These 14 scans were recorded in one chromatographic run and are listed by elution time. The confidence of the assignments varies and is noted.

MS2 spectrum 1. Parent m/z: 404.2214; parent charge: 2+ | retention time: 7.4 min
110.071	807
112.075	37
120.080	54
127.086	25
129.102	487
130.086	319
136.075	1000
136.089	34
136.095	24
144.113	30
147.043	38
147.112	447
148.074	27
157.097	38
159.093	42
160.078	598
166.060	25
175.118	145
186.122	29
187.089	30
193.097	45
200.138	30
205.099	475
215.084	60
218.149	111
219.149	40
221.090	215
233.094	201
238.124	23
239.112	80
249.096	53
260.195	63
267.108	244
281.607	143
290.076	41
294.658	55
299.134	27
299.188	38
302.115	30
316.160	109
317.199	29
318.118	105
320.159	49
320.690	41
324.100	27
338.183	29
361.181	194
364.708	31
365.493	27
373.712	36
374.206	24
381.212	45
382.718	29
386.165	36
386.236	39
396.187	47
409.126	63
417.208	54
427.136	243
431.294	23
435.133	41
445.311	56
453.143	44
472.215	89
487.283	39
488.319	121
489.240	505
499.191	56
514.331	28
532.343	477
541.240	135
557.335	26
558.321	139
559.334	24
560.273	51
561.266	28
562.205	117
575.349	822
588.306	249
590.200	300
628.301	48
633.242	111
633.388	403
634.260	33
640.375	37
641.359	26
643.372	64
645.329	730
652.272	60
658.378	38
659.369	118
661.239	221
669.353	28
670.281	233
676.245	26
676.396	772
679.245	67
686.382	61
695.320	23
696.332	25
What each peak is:
mz,ion
129.10,y1-H2O
130.09,y1-NH3
147.11,y1
205.10,a2
215.08,b2-H2O
233.09,b2
260.20,y2
302.12,b3-H2O
316.16,int(SGK[Carbamyl])
417.21,int(TSGK[Carbamyl])
431.29,y3
488.32,y4
557.34,y5-H2O
558.32,y5-NH3
575.35,y5
658.38,y6-H2O
659.37,y6-NH3
676.40,y6
Best candidate: MTSGK[Carbamyl]IK [0.90]
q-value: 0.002 | Protein's organism: Homo sapiens

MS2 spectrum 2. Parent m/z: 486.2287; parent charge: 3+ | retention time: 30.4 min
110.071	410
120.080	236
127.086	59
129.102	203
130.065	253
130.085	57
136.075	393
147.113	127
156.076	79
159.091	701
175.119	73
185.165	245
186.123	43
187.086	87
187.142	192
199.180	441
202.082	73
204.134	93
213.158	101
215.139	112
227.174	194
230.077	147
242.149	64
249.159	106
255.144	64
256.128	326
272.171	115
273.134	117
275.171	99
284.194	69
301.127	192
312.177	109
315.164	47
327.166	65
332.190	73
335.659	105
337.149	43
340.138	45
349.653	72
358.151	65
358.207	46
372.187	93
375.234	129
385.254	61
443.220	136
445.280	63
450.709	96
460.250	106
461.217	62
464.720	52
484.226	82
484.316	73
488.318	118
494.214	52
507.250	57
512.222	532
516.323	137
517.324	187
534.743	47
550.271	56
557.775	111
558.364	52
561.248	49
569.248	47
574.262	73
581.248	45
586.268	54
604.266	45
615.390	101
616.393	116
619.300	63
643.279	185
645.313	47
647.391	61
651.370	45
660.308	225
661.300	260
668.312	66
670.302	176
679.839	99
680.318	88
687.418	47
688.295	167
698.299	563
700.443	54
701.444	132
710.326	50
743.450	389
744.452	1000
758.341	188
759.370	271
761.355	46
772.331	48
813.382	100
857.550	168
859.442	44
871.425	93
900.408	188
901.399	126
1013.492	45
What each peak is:
mz,ion
110.07,immonium H
129.10,y1-H2O
130.09,y1-NH3
136.08,immonium Y
147.11,y1
159.09,immonium W
186.12,y2-H2O
204.13,y2
273.13,a2
275.17,y3
301.13,b2
340.14,b3-H2O
349.65,b6++
358.15,b3
372.19,y4-NH3
443.22,y5-NH3
460.25,y5
464.72,y9-NH3++
484.23,a5
494.21,b5-H2O
512.22,b5
534.74,b10++
550.27,y11++
574.26,y6-NH3
643.28,y7-NH3
660.31,y7
698.30,b6
759.37,y8
Best candidate: HYGPGWVS[Dehydrated]MANAGK [0.90]
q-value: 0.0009 | Protein's organism: Homo sapiens

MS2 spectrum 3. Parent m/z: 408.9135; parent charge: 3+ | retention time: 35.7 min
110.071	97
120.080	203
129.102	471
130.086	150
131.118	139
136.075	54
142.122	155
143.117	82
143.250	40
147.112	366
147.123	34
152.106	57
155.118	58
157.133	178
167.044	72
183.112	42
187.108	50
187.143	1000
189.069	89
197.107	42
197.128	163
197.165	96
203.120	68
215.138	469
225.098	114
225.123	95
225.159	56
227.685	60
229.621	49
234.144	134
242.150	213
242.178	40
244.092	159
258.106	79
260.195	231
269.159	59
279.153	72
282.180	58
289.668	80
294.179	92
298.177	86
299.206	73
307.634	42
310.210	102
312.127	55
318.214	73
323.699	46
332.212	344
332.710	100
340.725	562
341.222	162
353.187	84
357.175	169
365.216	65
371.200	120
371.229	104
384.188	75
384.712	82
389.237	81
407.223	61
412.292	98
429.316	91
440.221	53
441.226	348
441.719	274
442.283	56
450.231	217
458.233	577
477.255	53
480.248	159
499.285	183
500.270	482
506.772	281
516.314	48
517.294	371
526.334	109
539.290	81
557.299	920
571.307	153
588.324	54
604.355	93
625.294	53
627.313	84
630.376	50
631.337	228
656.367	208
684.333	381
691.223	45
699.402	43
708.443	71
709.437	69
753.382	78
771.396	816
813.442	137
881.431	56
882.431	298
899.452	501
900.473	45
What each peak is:
mz,ion
129.10,y1-H2O
130.09,y1-NH3
147.11,y1
225.16,b2-NH3
260.20,y2
282.18,b3-NH3
289.67,b6-NH3++
298.18,b6++
299.21,b3
371.23,y3-H2O
389.24,y3
407.22,y7++
412.29,b4
499.29,y4-H2O
500.27,y4-NH3
517.29,y4
526.33,b5
630.38,y5
699.40,y6
708.44,b7
813.44,y7
Best candidate: KLGINS[Dehydrated]LQELK [0.90]
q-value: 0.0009 | Protein's organism: Homo sapiens

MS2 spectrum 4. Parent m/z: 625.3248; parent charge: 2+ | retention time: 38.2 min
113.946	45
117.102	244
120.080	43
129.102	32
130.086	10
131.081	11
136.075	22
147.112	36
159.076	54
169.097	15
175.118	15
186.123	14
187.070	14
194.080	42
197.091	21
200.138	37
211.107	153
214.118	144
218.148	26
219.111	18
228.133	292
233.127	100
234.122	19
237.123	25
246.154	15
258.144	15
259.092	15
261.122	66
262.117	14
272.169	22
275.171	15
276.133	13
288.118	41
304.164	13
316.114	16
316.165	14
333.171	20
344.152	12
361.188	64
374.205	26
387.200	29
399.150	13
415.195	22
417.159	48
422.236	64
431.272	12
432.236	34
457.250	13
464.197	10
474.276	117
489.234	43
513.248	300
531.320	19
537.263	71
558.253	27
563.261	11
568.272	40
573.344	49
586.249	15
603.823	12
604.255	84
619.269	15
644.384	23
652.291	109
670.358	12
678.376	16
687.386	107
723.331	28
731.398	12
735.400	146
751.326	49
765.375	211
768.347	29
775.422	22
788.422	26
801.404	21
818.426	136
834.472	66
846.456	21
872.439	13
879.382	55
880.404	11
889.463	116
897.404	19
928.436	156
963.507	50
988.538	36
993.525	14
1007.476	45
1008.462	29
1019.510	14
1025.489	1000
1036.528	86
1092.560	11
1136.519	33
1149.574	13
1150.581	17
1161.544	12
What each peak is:
mz,ion
120.08,immonium F
175.12,y1
186.12,a2
197.09,b2-NH3
214.12,b2
246.15,y2
361.19,b3
415.20,b4-NH3
457.25,y4-NH3
474.28,y4
563.26,b5
573.34,y5
670.36,y6-NH3
687.39,y6
801.40,y7-NH3
818.43,y7
872.44,y8-NH3
889.46,y8
1019.51,y9-NH3
1036.53,y9
1150.58,y10
Best candidate: VNFAMNVGK[Carbamyl]AR [0.90]
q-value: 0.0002 | Protein's organism: Homo sapiens

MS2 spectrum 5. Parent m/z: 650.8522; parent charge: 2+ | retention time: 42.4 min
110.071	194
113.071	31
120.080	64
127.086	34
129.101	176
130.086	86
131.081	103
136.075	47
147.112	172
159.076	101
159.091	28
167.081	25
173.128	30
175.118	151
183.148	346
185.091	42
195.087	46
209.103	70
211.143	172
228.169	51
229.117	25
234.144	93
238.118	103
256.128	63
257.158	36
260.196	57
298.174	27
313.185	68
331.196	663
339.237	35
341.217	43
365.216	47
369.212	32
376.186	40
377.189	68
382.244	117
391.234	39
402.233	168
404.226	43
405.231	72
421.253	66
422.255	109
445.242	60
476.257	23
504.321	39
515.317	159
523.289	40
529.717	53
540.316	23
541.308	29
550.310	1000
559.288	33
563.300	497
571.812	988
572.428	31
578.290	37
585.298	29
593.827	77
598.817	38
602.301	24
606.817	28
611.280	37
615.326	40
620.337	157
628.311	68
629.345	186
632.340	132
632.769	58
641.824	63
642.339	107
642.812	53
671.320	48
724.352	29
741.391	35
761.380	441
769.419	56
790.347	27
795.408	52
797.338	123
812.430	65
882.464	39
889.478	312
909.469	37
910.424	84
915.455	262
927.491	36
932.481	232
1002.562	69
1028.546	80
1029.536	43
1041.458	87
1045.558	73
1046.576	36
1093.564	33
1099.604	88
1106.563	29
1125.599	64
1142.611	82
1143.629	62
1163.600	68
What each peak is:
mz,ion
129.10,y1-H2O
130.09,y1-NH3
131.08,a2
147.11,y1
159.08,b2
167.08,int(SP-H2O)
183.15,int(PI-CO)
185.09,int(SP)
211.14,int(PI)
229.12,int(DL)
234.14,y2
238.12,b3-H2O
256.13,b3
298.17,int(SPI)
313.19,y3-H2O
331.20,y3
341.22,a4
369.21,b4
382.24,int(PIK[Carbamyl])
402.23,y4
515.32,y5
523.29,y9++
540.32,b5
563.30,y10-NH3++
571.81,y10++
606.82,y11-NH3++
615.33,y11++
628.31,int(PIK[Carbamyl]MD)
642.34,prec-NH3++
741.39,int(PIK[Carbamyl]MDL)
761.38,y7
915.46,y8-NH3
932.48,y8
1028.55,y9-NH3
1045.56,y9
1125.60,y10-NH3
1142.61,y10
Best candidate: ASPIK[Carbamyl]MDLAPSK [0.90]
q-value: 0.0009 | Protein's organism: Homo sapiens

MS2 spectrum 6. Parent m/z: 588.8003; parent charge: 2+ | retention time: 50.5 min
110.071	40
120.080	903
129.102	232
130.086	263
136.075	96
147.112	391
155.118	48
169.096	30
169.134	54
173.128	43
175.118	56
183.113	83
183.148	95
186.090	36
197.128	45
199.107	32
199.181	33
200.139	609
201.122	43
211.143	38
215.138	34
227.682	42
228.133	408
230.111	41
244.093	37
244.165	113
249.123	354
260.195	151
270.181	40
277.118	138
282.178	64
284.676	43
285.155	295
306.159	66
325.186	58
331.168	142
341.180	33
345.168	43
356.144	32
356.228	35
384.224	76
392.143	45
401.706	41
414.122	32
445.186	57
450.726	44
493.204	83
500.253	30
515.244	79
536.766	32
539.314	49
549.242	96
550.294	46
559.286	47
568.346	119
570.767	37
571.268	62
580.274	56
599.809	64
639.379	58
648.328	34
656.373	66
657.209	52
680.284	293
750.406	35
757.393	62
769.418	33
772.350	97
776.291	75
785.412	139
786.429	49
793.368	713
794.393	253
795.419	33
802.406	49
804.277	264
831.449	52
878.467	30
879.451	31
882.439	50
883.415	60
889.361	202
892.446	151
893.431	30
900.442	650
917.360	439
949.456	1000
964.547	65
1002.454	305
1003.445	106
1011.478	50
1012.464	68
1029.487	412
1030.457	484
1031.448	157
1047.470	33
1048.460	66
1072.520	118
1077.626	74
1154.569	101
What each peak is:
mz,ion
175.12,y1
200.14,a2
228.13,b2
270.18,int(LGV)
285.16,b3
306.16,y2
356.23,a4
384.22,b4
549.24,y4
680.28,y5
793.37,y6
949.46,y8
Best candidate: NLGVIMNEMR [0.90]
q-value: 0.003 | Protein's organism: Homo sapiens

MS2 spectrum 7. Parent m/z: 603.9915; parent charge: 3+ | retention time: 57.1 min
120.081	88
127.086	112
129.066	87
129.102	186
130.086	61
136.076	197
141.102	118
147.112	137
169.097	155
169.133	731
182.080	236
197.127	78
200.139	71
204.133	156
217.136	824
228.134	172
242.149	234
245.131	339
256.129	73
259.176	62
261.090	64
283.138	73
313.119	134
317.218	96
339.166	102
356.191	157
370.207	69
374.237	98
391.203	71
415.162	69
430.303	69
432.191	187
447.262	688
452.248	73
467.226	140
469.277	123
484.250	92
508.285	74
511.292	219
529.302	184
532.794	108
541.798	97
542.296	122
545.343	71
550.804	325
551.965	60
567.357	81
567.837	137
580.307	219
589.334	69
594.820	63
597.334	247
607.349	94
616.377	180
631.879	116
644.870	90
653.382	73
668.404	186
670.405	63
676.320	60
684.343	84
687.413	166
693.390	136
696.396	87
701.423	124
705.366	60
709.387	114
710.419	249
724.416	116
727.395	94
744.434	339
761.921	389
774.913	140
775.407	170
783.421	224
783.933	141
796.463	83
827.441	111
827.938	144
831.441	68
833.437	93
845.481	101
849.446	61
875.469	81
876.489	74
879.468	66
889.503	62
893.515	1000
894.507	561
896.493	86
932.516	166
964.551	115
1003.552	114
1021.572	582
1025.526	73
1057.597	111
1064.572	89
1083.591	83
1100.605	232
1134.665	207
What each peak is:
mz,ion
129.10,y1-H2O
130.09,y1-NH3
147.11,y1
217.14,a2
242.15,int(LGA)
245.13,b2
317.22,y3
430.30,y4
432.19,int(MEK[Carbamyl])
447.26,y8++
511.29,y10++
567.36,y5
567.84,y11++
644.87,y12-NH3++
653.38,y12++
668.40,y6
676.32,b5
709.39,y13-NH3++
774.91,y14-NH3++
783.42,y14++
796.46,y7
876.49,y8-NH3
893.52,y8
964.55,y9
1003.55,y10-H2O
1021.57,y10
1134.67,y11
Best candidate: LMMEK[Carbamyl]LGAPQTHLGLK [0.85]; else none of these [0.15]
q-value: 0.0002

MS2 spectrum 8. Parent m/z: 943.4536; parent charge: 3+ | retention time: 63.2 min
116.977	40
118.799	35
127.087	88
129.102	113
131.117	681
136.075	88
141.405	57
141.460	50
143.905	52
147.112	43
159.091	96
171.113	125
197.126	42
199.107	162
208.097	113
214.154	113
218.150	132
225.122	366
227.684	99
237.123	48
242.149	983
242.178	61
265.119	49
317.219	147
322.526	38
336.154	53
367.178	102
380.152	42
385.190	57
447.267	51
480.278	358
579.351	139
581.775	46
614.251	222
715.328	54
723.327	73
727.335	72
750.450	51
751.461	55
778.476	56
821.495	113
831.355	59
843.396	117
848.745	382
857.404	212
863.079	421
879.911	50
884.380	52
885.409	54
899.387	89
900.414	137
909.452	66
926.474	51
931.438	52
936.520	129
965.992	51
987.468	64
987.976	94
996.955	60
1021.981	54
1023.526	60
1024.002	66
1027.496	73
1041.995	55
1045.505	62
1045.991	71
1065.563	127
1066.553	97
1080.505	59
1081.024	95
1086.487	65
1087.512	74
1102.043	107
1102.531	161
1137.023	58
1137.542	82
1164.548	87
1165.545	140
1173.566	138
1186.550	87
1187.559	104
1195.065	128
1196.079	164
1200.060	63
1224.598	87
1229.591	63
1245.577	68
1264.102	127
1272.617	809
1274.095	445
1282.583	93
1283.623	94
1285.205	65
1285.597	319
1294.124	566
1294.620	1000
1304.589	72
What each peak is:
mz,ion
129.10,y1-H2O
136.08,immonium Y
147.11,y1
159.09,immonium W
214.15,a2
218.15,y2
225.12,b2-NH3
242.15,b2
317.22,y3
367.18,int(PTW-H2O)
385.19,int(PTW)
480.28,y4
579.35,y5
750.45,y6
821.50,y7
863.08,y22+++
936.52,y8
987.47,y17++
987.98,y17++ 13C
1065.56,y9
1186.55,y20-NH3++
1195.07,y20++
1245.58,y21++
1283.62,y11
1285.60,y22-NH3++
1294.12,y22++
1294.62,y22++ 13C
Best candidate: LQPTWNDLGDKYNSMEDAK[Carbamyl]VYVAK [0.90]
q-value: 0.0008 | Protein's organism: Homo sapiens

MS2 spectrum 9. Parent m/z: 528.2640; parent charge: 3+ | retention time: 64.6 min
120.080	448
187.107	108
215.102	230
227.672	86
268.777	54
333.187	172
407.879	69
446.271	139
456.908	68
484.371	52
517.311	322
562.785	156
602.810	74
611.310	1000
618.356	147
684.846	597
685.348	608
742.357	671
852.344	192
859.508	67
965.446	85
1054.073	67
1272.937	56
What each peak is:
mz,ion
120.08,immonium F
187.11,a2
215.10,b2
333.19,y3
407.88,y11+++
446.27,y4
517.31,y5
562.79,y10++
611.31,y11++
618.36,y6
684.85,y12++
685.35,y12++ 13C
742.36,y13++
852.34,b7
859.51,y8
Best candidate: VDFPQDQLTALTGR and a sodium ion in place of a proton (+21.982 Da), position not fixed by the fragments [0.90]
Protein's organism: Homo sapiens

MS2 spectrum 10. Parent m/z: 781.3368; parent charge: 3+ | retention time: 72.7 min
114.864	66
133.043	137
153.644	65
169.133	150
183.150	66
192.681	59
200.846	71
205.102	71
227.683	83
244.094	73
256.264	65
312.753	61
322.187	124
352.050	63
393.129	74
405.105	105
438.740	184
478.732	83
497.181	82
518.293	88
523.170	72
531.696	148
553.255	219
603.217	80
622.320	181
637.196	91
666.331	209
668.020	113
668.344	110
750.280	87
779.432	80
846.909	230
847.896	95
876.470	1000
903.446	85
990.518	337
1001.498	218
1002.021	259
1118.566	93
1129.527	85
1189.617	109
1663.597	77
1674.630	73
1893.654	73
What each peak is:
mz,ion
133.04,immonium C(cam)
205.10,a2
244.09,int(NE)
322.19,y2
393.13,b3
405.11,int(C[Carbamidomethyl]ED)
438.74,y7++
553.26,y4
637.20,b5
666.33,y5
750.28,b6
779.43,y6
876.47,y7
990.52,y8
1118.57,y9
1189.62,y10
Best candidate: MTC[Carbamidomethyl]EDINEC[Carbamidomethyl]AQNPLLC[Carbamidomethyl]AFR [0.99]
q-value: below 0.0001 | Protein's organism: Homo sapiens

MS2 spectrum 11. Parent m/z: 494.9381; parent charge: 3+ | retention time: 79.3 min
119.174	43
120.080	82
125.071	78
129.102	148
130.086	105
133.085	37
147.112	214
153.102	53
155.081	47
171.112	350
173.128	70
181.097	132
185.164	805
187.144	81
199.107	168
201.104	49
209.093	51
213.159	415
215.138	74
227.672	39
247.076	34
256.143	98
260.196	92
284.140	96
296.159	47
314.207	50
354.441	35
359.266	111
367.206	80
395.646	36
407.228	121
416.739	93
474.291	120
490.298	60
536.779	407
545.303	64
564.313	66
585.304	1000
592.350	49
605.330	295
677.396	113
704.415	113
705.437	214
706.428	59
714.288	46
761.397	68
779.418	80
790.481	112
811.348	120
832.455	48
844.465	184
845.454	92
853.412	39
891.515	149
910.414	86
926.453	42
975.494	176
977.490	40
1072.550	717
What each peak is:
mz,ion
129.10,y1-H2O
130.09,y1-NH3
147.11,y1
171.11,int(TP-CO)
181.10,int(TP-H2O)
185.16,a2
187.14,int(LT-CO)
199.11,int(TP)
213.16,b2
215.14,int(LT)
247.08,int(MD)
260.20,y2
296.16,int(TPP)
314.21,b3
359.27,y3
474.29,y4
490.30,b5-H2O
536.78,y10++
585.30,y11++
605.33,y5
761.40,b8-H2O
844.47,y8
975.49,y9
1072.55,y10
Best candidate: VLTPPMGT[Dehydrated]VMDVLK [0.85]; else none of these [0.15]
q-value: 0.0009 | Protein's organism: Homo sapiens

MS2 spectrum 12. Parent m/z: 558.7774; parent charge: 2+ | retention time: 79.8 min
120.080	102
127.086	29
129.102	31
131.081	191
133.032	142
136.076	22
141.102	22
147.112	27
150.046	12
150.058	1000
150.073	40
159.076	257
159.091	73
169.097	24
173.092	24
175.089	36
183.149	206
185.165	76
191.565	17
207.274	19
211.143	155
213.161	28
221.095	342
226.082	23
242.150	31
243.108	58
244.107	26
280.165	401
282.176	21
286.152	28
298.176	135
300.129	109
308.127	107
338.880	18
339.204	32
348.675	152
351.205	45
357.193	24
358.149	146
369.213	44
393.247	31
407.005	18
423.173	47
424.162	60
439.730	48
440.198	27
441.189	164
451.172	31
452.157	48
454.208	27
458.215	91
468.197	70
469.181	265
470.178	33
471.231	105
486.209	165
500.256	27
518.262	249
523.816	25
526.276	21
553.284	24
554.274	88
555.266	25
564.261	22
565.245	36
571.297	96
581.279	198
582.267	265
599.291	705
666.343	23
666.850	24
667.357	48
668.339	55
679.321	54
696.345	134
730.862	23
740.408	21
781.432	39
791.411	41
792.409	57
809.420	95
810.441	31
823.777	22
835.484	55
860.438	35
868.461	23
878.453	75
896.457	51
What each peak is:
mz,ion
131.08,int(SA-CO)
150.06,y1
159.08,int(SA)
159.09,immonium W
183.15,int(LP-CO)
211.14,int(LP)
221.10,y2
226.08,b2-NH3
243.11,b2
244.11,int(GW)
280.17,int(PIS-H2O)
298.18,int(PIS)
300.13,b3
308.13,y3
357.19,int(GWL)
358.15,int(NGW)
369.21,int(PISA)
458.22,a4
468.20,b4-H2O
469.18,b4-NH3
471.23,int(NGWL)
486.21,b4
500.26,y5-H2O
518.26,y5
571.30,a5
581.28,b5-H2O
582.27,b5-NH3
599.29,b5
679.32,b6-NH3
696.35,b6
781.43,a7
791.41,b7-H2O
792.41,b7-NH3
809.42,b7
868.46,a8
878.45,b8-H2O
896.46,b8
Best candidate: QNGWLPISAM [0.99]
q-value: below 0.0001 | Protein's organism: Homo sapiens

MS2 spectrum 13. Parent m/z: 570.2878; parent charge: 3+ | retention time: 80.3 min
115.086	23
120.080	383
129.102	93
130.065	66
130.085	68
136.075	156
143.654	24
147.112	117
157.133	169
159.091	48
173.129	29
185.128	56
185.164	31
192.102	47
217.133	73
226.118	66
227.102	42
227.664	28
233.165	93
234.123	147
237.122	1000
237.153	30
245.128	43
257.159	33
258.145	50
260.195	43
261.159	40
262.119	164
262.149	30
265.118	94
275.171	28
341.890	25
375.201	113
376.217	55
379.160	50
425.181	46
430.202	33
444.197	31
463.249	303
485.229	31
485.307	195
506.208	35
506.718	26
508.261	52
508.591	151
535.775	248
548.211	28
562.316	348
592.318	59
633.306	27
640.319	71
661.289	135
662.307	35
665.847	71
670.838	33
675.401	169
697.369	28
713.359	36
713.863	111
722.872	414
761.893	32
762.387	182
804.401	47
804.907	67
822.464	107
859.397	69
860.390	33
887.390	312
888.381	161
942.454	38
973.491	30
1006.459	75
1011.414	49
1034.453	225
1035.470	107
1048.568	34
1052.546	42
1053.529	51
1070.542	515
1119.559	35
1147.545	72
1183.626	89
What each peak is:
mz,ion
120.08,immonium F
129.10,y1-H2O
130.09,y1-NH3
136.08,immonium Y
147.11,y1
233.17,int(FL-CO)
234.12,int(NF-CO)
237.12,a2
257.16,y2-H2O
258.15,y2-NH3
261.16,int(FL)
262.12,int(NF)
265.12,b2
275.17,y2
375.20,int(NFL)
376.22,y3
379.16,b3
425.18,int(YNF)
463.25,y4
535.78,y9++
562.32,y5
592.32,y10++
665.85,y11++
675.40,y6
713.86,y12-H2O++
722.87,y12++
804.40,y13++
804.91,y13++ 13C
822.46,y7
859.40,a7
887.39,b7
973.49,y8
1006.46,a8
1034.45,b8
1070.54,y9
1147.55,b9
1183.63,y10
Best candidate: TYNFLPEFLVSTQK, carrying a sodium ion in place of a proton (+21.982 Da) at an undetermined site [0.90]
Protein's organism: Homo sapiens

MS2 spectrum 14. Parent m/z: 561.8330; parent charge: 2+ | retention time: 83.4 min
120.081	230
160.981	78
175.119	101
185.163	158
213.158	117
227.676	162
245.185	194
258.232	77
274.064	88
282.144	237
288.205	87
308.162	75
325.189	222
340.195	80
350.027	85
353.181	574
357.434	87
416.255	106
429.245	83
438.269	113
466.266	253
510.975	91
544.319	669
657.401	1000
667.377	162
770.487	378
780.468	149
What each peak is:
mz,ion
175.12,y1
282.14,b3
288.21,y2
325.19,a4
353.18,b4
438.27,a5
466.27,b5
544.32,y4
657.40,y5
770.49,y6
Best candidate: [Glu->pyro-Glu]-EIGALLQQLR [0.75]; else none of these [0.25]

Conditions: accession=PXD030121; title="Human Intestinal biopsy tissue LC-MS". Sample source (organism): Homo sapiens. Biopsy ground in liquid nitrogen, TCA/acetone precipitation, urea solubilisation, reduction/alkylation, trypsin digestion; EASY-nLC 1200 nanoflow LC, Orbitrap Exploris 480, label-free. Conditions of this sample: material: colon biopsy tissue; clinical group: severe ulcerative colitis; treatment: none (no infliximab history). The proteins had been digested by trypsin. Acquisition: HCD on Orbitrap Exploris 480.